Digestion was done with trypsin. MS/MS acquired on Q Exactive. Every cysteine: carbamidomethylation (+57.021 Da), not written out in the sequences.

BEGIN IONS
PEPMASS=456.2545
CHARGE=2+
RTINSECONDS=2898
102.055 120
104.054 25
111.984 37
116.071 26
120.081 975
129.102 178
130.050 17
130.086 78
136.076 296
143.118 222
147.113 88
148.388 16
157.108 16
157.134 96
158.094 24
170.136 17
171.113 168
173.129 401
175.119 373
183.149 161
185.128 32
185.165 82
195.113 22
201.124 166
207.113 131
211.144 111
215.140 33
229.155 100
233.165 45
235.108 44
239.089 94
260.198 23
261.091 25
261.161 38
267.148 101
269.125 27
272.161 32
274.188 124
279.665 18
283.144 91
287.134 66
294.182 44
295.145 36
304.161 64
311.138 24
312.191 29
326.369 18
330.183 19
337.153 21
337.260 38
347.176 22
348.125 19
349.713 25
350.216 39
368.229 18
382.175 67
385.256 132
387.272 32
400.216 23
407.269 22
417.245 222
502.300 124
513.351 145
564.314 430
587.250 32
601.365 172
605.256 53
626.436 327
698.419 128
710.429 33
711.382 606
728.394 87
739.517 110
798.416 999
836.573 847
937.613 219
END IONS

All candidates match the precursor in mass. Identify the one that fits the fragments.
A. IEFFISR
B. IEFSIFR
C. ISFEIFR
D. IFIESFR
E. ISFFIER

ISFFIER, listed as E.

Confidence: 99%
Identified fragments: 102.055 immonium E, 120.081 immonium F, 157.108 y1-H2O, 158.094 y1-NH3, 173.129 a2, 175.119 y1, 201.124 b2, 207.113 SF-CO internal, 233.165 FI-CO internal, 235.108 SF internal, 261.161 FI internal, 267.148 FF-CO internal, 287.134 y2-NH3, 295.145 FF internal, 304.161 y2, 330.183 b3-H2O, 382.175 SFF internal, 400.216 y3-NH3, 417.245 y3, 564.314 y4, 711.382 y5, 798.416 y6
Probably co-isolated: KSMEELGITPIIKPIR, charge 4, m/z 457.02; its peaks: 347.176 b3, 385.256 y3, 513.351 y4, 605.256 b5, 626.436 y5, 739.517 y6, 836.573 y7, 937.613 y8